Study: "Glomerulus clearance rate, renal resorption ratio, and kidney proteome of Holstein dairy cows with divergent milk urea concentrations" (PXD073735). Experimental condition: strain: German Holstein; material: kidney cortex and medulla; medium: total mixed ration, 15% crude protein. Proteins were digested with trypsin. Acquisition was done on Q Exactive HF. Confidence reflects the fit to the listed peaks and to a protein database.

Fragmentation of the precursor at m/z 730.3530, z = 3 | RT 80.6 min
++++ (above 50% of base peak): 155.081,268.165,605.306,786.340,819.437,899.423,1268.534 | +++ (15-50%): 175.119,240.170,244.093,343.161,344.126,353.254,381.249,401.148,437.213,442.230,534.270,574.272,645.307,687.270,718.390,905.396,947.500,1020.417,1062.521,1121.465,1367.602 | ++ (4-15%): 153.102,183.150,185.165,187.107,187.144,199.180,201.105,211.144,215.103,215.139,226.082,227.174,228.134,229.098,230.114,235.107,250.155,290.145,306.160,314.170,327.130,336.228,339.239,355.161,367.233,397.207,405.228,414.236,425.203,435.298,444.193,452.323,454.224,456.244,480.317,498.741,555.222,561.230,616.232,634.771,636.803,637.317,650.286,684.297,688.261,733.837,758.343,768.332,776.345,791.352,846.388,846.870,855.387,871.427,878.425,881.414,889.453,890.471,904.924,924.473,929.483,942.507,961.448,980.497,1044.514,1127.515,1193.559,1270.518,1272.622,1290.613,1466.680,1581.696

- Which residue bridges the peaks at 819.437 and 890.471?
  A residue mass of 71.037, that of alanine (A), matches the observed gap of 71.034.

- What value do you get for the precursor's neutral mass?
  Multiplying (m/z − 1.00728) by 3 gives a neutral mass of 2188.037 Da.

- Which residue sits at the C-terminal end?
  Arginine (R)

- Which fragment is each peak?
  175.12 y_1+, 306.16 y_2+, 405.23 y_3+, 534.27 y_4+, 605.31 y_5+, 718.39 y_6+, 819.44 y_7+, 890.47 y_8+, 947.50 y_9+, 1062.52 y_10+, 1193.56 y_11+, 1290.61 y_12+, 616.23 b_5+, 687.27 b_6+, 786.34 b_7+, 899.42 b_8+, 498.74 b_9++, 1127.52 b_10+, 650.29 b_12++, 929.48 y_9-H2O+, 1044.51 y_10-H2O+, 636.80 y_12-H2O++, 768.33 b_7-H2O+, 881.41 b_8-H2O+, 235.11 a_2+, 758.34 a_7+, 871.43 a_8+, 183.15 int LP-CO, 187.14 int TL-CO, 201.11 int PM-CO, 211.14 int LP, 215.14 int TL, 229.10 int PM, 230.11 int GAT, 244.09 int DGA, 314.17 int LAE, 344.13 int PMD, 401.15 int PMDG

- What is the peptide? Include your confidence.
  DFTDHAVLPMDGATLAEVMR
Conf.: firm
Apparently also in the isolation window: GPLLVQDVVFTDEMAHFDR (3+), giving 155.08 b_2+, 268.17 b_3+, 290.15 y_2+, 381.25 b_4+, 437.21 y_3+, 480.32 b_5+, 574.27 y_4+, 645.31 y_5+, 776.35 y_6+, 905.40 y_7+, 1020.42 y_8+, 1121.47 y_9+, 1268.53 y_10+, 1367.60 y_11+, 1581.70 y_13+